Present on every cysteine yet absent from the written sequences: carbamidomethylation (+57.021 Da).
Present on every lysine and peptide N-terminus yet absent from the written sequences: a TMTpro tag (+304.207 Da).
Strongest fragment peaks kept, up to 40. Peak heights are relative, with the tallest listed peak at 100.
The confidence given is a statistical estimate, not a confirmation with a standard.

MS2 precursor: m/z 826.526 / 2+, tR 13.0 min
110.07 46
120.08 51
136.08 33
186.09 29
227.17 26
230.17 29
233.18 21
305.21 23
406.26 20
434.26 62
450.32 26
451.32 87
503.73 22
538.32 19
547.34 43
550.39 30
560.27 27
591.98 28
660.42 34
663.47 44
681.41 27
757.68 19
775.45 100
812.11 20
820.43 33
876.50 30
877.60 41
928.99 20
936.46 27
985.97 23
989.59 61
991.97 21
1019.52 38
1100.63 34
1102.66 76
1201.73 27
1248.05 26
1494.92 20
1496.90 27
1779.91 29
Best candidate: ELIDTILVK (near certain, 99%)
PTMs: only the fixed ones | Chemical formula: C64[13C]14H136N12[15N]4O21 | Bonds covered: 8 of 8 | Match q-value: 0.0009
Fragment annotation:
110.07 46 ?
120.08 51 ?
136.08 33 ?
186.09 29 ?
227.17 26 int(LI)
230.17 29 ?
233.18 21 ?
305.21 23 tag ion
406.26 20 a(1)
434.26 62 b(1)
450.32 26 ?
451.32 87 y(1)
503.73 22 ?
538.32 19 ?
547.34 43 b(2)
550.39 30 y(2)
560.27 27 ?
591.98 28 ?
660.42 34 b(3)
663.47 44 y(3)
681.41 27 ?
757.68 19 ?
775.45 100 b(4)
812.11 20 ?
820.43 33 ?
876.50 30 b(5)
877.60 41 y(5)
928.99 20 ?
936.46 27 ?
985.97 23 ?
989.59 61 b(6)
991.97 21 ?
1019.52 38 ?
1100.63 34 ?
1102.66 76 b(7)
1201.73 27 b(8)
1248.05 26 ?
1494.92 20 ?
1496.90 27 ?
1779.91 29 ?

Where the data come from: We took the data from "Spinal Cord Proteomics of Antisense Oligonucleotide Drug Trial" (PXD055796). In terms of species, the sample is from Homo sapiens. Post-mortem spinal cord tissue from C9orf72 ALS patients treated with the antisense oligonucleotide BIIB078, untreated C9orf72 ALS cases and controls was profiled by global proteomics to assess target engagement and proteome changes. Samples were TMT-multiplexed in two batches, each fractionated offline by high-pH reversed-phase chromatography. Sample details: run type: fraction series; material: spinal cord tissue; extract: high-pH reversed-phase peptide fraction; fraction: 05. The digest was prepared with trypsin. Precursors were fragmented using HCD; instrument: Orbitrap Astral.